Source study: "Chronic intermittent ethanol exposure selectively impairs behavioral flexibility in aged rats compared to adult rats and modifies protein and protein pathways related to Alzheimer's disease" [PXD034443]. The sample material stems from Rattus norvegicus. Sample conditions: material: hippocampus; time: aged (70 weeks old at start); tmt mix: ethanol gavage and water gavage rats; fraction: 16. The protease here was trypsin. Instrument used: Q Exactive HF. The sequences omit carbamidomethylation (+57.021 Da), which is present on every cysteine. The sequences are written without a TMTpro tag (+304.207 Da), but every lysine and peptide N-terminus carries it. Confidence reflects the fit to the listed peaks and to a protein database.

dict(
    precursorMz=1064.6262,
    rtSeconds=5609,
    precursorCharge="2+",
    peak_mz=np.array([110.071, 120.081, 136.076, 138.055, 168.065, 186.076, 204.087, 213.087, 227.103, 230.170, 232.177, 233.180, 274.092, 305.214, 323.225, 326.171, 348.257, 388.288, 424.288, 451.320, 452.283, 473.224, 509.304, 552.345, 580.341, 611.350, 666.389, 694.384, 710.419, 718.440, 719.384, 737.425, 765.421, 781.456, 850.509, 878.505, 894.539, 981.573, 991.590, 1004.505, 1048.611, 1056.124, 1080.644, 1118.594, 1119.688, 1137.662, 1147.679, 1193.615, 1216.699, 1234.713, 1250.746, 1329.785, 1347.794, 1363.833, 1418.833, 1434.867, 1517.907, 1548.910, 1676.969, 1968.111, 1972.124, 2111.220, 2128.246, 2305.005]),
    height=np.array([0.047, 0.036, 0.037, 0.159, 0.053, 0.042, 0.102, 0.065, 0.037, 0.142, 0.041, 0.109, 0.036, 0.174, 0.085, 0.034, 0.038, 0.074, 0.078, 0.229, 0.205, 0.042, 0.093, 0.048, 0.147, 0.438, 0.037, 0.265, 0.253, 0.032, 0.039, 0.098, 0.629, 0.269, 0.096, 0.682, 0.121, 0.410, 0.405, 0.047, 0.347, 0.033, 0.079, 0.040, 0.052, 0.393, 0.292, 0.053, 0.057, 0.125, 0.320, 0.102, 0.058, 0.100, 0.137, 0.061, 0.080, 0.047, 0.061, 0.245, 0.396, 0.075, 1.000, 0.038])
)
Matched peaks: 2128.246 [p]; 878.505 [b6]; 765.421 [b5]; 611.350 [y2]; 981.573 [y6]; 991.590 [b7]; 1137.662 [y8]; 1048.611 [b8]; 1250.746 [y9]; 1147.679 [b9]; 781.456 [y4]; 694.384 [b4]; 710.419 [y3]; 451.320 [y1]; 452.283 [b1]; 305.214 [cleaved tag]; 580.341 [b3]; 1418.833 [b12]; 1234.713 [b10]; 894.539 [y5]; 1329.785 [b11-H2O]; 1363.833 [y10]; 737.425 [a5]; 850.509 [a6]; 509.304 [b2]; 1517.907 [b13]; 1080.644 [y7]; 424.288 [a1]; 1434.867 [y11]; 1676.969 [y14]; 1347.794 [b11]; 1216.699 [b10-H2O]; 1119.688 [a9]; 552.345 [a3]; 1548.910 [y12]; 666.389 [a4]; 120.081 [immonium F]
Putative IDs:
  FGANAILGVSLAVCK [99%]
Modifications: only the fixed ones | Precursor mass error: +0.3 ppm | Bond coverage: 14 of 14 | Measured neutral mass: 2127.238 Da | Order not shown by the fragments: none